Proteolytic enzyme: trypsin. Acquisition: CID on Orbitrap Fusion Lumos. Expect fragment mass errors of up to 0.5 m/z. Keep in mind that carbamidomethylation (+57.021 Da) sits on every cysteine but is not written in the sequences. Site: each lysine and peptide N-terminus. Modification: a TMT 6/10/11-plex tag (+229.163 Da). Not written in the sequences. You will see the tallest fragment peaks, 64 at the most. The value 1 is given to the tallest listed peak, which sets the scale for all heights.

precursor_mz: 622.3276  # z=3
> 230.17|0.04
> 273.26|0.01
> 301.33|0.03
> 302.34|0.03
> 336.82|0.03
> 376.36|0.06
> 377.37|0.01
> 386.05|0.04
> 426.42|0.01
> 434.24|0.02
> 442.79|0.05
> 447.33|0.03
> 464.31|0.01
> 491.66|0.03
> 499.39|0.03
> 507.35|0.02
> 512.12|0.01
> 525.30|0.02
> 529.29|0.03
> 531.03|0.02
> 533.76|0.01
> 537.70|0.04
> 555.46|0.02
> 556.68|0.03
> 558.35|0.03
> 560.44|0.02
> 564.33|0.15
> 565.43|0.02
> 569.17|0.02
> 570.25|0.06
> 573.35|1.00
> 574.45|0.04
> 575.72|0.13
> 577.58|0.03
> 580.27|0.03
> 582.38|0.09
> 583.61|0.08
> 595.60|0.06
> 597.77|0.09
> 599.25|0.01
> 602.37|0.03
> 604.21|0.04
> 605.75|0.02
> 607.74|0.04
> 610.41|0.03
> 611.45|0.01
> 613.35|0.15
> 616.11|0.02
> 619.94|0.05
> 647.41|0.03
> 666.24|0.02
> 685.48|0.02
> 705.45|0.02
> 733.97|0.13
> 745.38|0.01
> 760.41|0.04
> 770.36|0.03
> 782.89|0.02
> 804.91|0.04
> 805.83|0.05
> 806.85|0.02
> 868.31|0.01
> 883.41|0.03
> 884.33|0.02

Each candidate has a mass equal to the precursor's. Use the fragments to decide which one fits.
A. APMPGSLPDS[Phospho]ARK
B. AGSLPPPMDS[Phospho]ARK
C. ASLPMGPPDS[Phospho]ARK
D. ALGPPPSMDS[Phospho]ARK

It is A, APMPGSLPDS[Phospho]ARK.

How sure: 99%
Assigned peaks:
301.33 → b1
336.82 → y4-H3PO4²⁺
376.36 → y1
377.37 → y1+i
499.39 → y7-H3PO4²⁺
529.29 → b3
619.94 → y10-H3PO4²⁺
685.48 → y11-H3PO4²⁺
733.97 → y12-H3PO4²⁺
883.41 → b7